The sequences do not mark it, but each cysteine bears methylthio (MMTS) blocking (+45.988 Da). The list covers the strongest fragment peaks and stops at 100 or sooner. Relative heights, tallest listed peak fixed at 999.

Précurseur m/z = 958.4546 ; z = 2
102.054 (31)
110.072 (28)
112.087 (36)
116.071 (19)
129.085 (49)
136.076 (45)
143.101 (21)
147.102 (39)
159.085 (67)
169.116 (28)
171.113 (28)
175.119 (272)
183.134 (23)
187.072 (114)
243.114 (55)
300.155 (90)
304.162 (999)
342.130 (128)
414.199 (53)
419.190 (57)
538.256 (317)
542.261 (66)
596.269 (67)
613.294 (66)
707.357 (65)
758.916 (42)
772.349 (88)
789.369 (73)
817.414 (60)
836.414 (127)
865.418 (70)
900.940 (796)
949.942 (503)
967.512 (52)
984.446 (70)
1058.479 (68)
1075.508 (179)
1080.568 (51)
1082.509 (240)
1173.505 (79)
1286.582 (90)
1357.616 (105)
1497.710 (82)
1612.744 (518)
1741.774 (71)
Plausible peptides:
1. DALNQALDEELERDER | 0.99
PTMs: none | Formula: C77H126N24O33 | Calculated monoisotopic mass: 1914.8919 Da | Matched intensity: 78% | Bond coverage: 11 of 15 | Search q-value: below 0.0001 | Species: Gallus gallus
Annotated peaks:
- 102.054: imm. E
- 112.087: imm. R-NH3
- 175.119: y1
- 187.072: b2
- 300.155: b3
- 304.162: y2
- 414.199: b4
- 419.190: y3
- 538.256: y8^2
- 542.261: b5
- 596.269: b6-NH3
- 613.294: b6
- 817.414: y6
- 865.418: y14^2
- 900.940: y15^2
- 949.942: parent-NH3^2
- 1058.479: y8-NH3
- 1075.508: y8
- 1173.505: y9-NH3
- 1286.582: y10-NH3
- 1357.616: y11-NH3
- 1497.710: b13
- 1612.744: b14
- 1741.774: b15

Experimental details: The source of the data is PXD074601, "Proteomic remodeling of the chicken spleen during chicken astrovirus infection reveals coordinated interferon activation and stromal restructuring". The material is from Gallus gallus. Experimental condition: strain: specific-pathogen-free White Leghorn; material: spleen; time: 4 days post-infection. Enzymatic digestion was performed using trypsin. Source instrument: Q Exactive.